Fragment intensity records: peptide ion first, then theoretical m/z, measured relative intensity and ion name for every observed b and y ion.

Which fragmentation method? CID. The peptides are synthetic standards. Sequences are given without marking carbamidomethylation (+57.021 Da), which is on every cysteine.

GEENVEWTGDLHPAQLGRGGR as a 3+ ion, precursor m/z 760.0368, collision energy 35
1367.586   3 b12; 1117.443   4 b10; 1046.520   9 y19++;
981.998   10 y18++; 945.395   4 b8; 924.977   18 y17++;
875.443   100 y16++; 844.347   4 b7; 810.921   61 y15++;
743.427   2 y7; 732.823   5 b13++; 717.882   42 y14++;
684.297   1 b12++; 667.358   28 y13++; 658.268   6 b6;
638.847   5 y12++; 581.334   22 y11++; 529.225   11 b5;
524.792   10 y10++; 456.262   16 y9++; 430.157   2 b4;
316.114   1 b3

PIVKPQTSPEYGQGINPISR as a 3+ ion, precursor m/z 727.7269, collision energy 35
1330.675   6 y12; 1297.679   10 b12; 1240.657   10 b11;
1233.622   2 y11; 1104.580   13 y10; 1077.594   25 b10;
1042.560   10 y19++; 1004.031   7 b19++; 986.018   55 y18++;
960.515   29 b18++; 948.551   6 b9; 941.516   60 y9;
936.484   19 y17++; 903.973   10 b17++; 884.495   28 y8;
872.437   25 y16++; 855.446   66 b16++; 851.499   54 b8;
823.910   4 y15++; 798.425   49 b15++; 764.466   14 b7;
759.881   7 y14++; 756.436   84 y7; 741.883   36 b14++;
713.372   87 b13++; 709.357   51 y13++; 699.415   49 y6;
665.841   63 y12++; 663.419   16 b6; 649.343   30 b12++;
620.832   36 b11++; 617.315   6 y11++; 586.331   100 y5;
552.793   17 y10++; 539.301   20 b10++; 535.360   7 b5;
474.779   4 b9++; 472.288   59 y4; 471.262   17 y9++;
442.751   14 y8++; 438.307   12 b4; 426.253   7 b8++;
382.737   6 b7++; 378.722   4 y7++; 375.235   5 y3;
350.211   2 y6++; 310.213   11 b3; 293.669   2 y5++;
268.184   2 b5++; 262.151   7 y2; 211.144   2 b2

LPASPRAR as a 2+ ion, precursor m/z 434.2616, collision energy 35
754.432   3 y7; 693.404   5 b7; 657.379   13 y6;
622.367   2 b6; 586.342   12 y5; 499.310   9 y4;
402.257   4 y3; 377.720   100 y7++; 369.213   32 b4;
329.193   9 y6++; 293.675   11 y5++; 282.181   4 b3;
250.159   2 y4++; 246.156   2 y2; 211.144   7 b2;
175.119   5 y1

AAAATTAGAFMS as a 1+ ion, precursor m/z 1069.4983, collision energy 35
998.461   3 y11; 964.456   100 b11; 927.424   7 y10;
856.387   4 y9; 833.415   40 b10; 785.350   5 y8;
686.347   18 b9; 684.302   5 y7; 615.310   5 b8;
583.254   6 y6; 558.288   10 b7; 487.251   6 b6;
455.196   2 y4; 384.159   2 y3

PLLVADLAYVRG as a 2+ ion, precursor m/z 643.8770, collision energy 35
1189.694   4 y11; 1076.610   56 y10; 1055.614   10 b10;
963.526   61 y9; 956.545   9 b9; 864.457   100 y8;
793.482   78 b8; 722.445   14 b7; 678.393   26 y6;
609.361   21 b6; 606.361   80 b11++; 595.351   1 y11++;
565.309   43 y5; 538.809   3 y10++; 494.334   63 b5;
423.297   30 b4; 331.209   10 y3; 324.228   35 b3;
232.140   5 y2; 211.144   21 b2

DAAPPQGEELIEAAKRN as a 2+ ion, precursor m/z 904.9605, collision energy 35
1551.812   2 y14; 1454.760   3 y13; 1250.590   1 b12;
1229.648   2 y11; 1121.547   2 b11; 1043.584   2 y9;
914.542   2 y8; 895.379   5 b9; 847.447   23 y16++;
838.934   7 b16++; 811.928   6 y15++; 801.458   2 y7;
776.410   100 y14++; 727.884   3 y13++; 688.374   4 y6;
559.331   2 y5; 488.294   1 y4

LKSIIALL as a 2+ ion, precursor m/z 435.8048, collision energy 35
757.518   5 y7; 739.508   100 b7; 629.423   17 y6;
626.424   50 b6; 555.386   53 b5; 442.302   15 b4;
429.307   30 y4; 379.263   4 y7++; 370.257   45 b7++;
329.218   2 b3; 316.223   37 y3; 313.715   3 b6++;
245.186   39 y2; 242.186   15 b2; 132.102   15 y1

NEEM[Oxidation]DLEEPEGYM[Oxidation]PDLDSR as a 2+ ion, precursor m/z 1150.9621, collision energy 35
1928.789   2 y16; 1924.746   3 b16; 1811.662   1 b15;
1781.753   3 y15; 1666.726   5 y14; 1599.583   25 b13;
1553.642   13 y13; 1452.547   11 b12; 1424.600   37 y12;
1295.557   100 y11; 1289.484   2 b11; 1232.462   10 b10;
1198.505   2 y10; 1103.420   1 b9; 1093.941   1 y18++;
1069.462   20 y9; 1029.419   5 y17++; 1012.440   5 y8;
1006.367   32 b8; 964.898   2 y16++; 877.324   14 b7;
849.377   22 y7; 748.282   5 b6; 712.804   2 y12++;
702.342   43 y6; 635.198   4 b5; 605.289   2 y5;
599.756   1 y10++; 520.171   3 b4; 490.262   4 y4;
377.178   1 y3